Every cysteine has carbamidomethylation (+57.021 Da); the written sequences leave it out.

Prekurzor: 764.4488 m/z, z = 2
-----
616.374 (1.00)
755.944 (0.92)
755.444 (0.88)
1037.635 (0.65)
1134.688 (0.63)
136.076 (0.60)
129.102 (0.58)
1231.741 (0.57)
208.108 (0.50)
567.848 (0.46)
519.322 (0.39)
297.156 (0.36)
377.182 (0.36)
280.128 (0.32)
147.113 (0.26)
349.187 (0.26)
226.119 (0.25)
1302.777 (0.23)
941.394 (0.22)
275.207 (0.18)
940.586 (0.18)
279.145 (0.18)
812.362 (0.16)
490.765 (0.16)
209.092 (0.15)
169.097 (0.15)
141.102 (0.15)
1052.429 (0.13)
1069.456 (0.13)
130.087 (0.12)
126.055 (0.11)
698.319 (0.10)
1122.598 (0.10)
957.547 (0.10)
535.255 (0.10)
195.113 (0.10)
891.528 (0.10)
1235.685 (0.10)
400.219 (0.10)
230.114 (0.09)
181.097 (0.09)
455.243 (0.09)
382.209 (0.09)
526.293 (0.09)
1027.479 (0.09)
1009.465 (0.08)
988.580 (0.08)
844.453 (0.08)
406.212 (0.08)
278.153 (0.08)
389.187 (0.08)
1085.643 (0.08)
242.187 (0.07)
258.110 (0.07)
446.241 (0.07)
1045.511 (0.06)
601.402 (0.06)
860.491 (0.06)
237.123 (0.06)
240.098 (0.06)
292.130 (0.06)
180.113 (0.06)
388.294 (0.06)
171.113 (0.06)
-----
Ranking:
1. QPAPPPPLEAAALKK - 99%
Chemical formula: C71H118N18O19
Cleavages seen: 9 of 14
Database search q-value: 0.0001
Source protein: Kinectin (Ktn1, Q61595)
Protein's organism: Mus musculus
Stretches of unproven order: Q1-P2, P7-E9
Fragment matches:
y1	147.11
y2	275.21
y3	388.29
y6	601.40
y9	940.59
y10	1037.64
y10++	519.32
y11	1134.69
y11++	567.85
y12	1231.74
y12++	616.37
y13	1302.78
b2	226.12
b3	297.16
y1-H2O	129.10
y1-NH3	130.09
b2-H2O	208.11
b2-NH3	209.09
b3-H2O	279.15
b3-NH3	280.13
b4-NH3	377.18
b12-H2O	1122.60
b13-H2O	1235.69
precursor-H2O++	755.44
int PA-CO	141.10
int PA	169.10
int PP	195.11
int LK	242.19
precursor-H2O++ iso1	755.94

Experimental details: The sample material stems from Mus musculus. Streptavidin bead pull-down of biotinylated proteins from TurboID-MFN2 expressing cells; LC-MS/MS on Q Exactive. Sample conditions: strain: B16F10; material: cells; genotype: stable expression of TurboID-MFN2; extract: streptavidin pull-down of biotinylated proteins. Proteolysis: trypsin. Precursors were fragmented using HCD; instrument: Q Exactive.